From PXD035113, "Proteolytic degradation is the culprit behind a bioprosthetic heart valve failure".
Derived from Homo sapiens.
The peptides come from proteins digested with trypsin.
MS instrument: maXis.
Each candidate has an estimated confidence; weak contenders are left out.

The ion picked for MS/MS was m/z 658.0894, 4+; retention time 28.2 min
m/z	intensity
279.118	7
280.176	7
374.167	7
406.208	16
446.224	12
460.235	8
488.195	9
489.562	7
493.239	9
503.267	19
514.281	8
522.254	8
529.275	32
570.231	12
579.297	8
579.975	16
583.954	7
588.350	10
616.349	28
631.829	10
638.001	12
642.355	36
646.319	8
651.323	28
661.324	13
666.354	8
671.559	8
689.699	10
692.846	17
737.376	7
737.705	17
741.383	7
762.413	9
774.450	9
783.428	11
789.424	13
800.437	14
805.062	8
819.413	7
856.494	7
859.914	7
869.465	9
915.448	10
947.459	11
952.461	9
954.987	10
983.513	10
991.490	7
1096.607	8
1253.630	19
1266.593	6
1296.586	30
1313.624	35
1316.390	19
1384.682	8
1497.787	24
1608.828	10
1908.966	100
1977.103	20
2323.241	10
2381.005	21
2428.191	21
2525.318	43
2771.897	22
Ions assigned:
406.208  b3
503.267  b4
514.281  b9 2+
529.275  y5
588.350  a5
616.349  b5
642.355  y6
651.323  y11 2+
741.383  b14-H2O 2+
789.424  y7
800.437  b7
915.448  y16 2+
983.513  y8
Proposed peptide: KYNPIPSVQLMGNGFH[+57.0215]FLAGEPR, probability 0.35; KYNPIPSVQLM[+57.0215]GNGFHFLAGEPR, probability 0.05
Same sequence; the site is what is uncertain.
Observed mass: 2628.328 Da